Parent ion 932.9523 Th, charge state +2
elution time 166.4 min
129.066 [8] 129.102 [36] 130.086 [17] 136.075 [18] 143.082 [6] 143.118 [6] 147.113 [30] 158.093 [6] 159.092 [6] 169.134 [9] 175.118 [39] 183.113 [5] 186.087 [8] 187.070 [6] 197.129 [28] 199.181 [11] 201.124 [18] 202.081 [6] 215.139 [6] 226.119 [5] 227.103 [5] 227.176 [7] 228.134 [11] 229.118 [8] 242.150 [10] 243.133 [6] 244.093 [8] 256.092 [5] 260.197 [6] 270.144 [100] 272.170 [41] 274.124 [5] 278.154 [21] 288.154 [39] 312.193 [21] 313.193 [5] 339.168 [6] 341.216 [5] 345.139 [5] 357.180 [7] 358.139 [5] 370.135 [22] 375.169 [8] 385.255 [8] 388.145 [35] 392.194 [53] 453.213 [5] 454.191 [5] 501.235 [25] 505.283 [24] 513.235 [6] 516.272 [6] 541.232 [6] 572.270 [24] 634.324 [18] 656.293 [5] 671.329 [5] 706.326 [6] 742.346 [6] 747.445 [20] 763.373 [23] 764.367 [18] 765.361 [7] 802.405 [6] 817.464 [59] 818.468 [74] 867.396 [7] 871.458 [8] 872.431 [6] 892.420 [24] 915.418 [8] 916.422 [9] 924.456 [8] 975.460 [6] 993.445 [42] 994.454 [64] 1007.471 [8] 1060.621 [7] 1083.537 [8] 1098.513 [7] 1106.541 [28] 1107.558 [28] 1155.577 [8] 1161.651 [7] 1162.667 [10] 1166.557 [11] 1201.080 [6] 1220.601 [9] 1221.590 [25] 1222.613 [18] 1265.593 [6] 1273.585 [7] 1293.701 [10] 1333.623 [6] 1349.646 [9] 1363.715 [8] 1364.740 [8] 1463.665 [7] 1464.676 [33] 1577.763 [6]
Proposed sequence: SSLLDQNLTEEEINMK as its M+1 isotope [90%]
Modifications: none | Monoisotopic mass: 1862.8932 Da | Matched intensity: 40% | Bonds covered: 13 of 15 | Protein: Dystonin (DST, Q03001) | Species: Homo sapiens | Neutral mass: 1863.890 Da (M+1 peak) | Order not shown by the fragments: S1-L3
Fragment ions: 129.102 -> y1-H2O, 130.086 -> y1-NH3, 147.113 -> y1, 270.144 -> b3-H2O, 278.154 -> y2, 288.154 -> b3, 357.180 -> internal-LDQ, 358.139 -> internal-DQN, 375.169 -> y3-NH3, 392.194 -> y3, 505.283 -> y4, 516.272 -> b5, 634.324 -> y5, 763.373 -> y6, 871.458 -> b8, 892.420 -> y7, 975.460 -> y8-H2O, 993.445 -> y8, 994.454 -> y8 M+1, 1083.537 -> b10-H2O, 1106.541 -> y9, 1220.601 -> y10, 1463.665 -> y12, 1464.676 -> y12 M+1

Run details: The origin of the sample is Homo sapiens. Conditions of this sample: material: glioblastoma cell line cells. Dissociation method: HCD.